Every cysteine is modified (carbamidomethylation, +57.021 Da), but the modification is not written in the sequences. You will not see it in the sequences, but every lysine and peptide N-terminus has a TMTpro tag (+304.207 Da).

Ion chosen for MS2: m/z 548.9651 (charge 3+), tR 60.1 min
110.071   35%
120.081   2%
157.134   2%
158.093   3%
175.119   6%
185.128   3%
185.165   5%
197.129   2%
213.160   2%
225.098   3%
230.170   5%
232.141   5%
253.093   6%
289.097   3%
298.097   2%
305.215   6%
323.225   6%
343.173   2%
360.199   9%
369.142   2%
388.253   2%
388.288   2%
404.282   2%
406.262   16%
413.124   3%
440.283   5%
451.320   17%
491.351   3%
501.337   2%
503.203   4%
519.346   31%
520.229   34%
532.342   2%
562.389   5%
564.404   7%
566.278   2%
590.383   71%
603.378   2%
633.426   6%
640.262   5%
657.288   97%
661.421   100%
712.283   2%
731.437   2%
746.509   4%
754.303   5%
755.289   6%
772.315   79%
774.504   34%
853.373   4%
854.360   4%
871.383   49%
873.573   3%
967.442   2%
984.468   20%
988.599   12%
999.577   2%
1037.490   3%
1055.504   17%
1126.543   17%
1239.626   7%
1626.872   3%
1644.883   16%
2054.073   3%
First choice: TLAALVDHCQGR
P(correct): 99%
PTMs: only the fixed ones
Share of listed intensity explained: 92%
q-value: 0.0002
Organism: Rattus norvegicus
Neutral mass: 1643.873 Da
Explained peaks:
m/z 175.119: y1
m/z 232.141: y2
m/z 360.199: y3
m/z 520.229: y4
m/z 657.288: y5
m/z 772.315: y6
m/z 871.383: y7
m/z 984.468: y8
m/z 1055.504: y9
m/z 1126.543: y10
m/z 1239.626: y11
m/z 406.262: b1
m/z 519.346: b2
m/z 590.383: b3
m/z 661.421: b4
m/z 774.504: b5
m/z 873.573: b6
m/z 988.599: b7
m/z 158.093: y1-NH3
m/z 343.173: y3-NH3
m/z 503.203: y4-NH3
m/z 640.262: y5-NH3
m/z 754.303: y6-H2O
m/z 755.289: y6-NH3
m/z 853.373: y7-H2O
m/z 854.360: y7-NH3
m/z 967.442: y8-NH3
m/z 1037.490: y9-H2O
m/z 501.337: b2-H2O
m/z 491.351: a2
m/z 562.389: a3
m/z 633.426: a4
m/z 746.509: a5
m/z 1644.883: parent
m/z 157.134: internal LA-CO
m/z 185.128: internal LA
m/z 185.165: internal LV-CO
m/z 213.160: internal LV
m/z 225.098: internal DH-CO
m/z 253.093: internal DH
m/z 289.097: internal CQ
m/z 298.097: internal HC
m/z 413.124: internal DHC
m/z 110.071: H immonium
m/z 305.215: whole tag

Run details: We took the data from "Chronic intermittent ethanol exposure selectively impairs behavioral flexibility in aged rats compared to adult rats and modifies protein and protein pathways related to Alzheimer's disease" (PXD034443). Sample source (organism): Rattus norvegicus. Recorded for this sample: material: hippocampus; time: young adult (8 weeks old at start); tmt mix: ethanol gavage and water gavage rats; fraction: 7. The digestion used trypsin. The mass spectrometer was Q Exactive HF.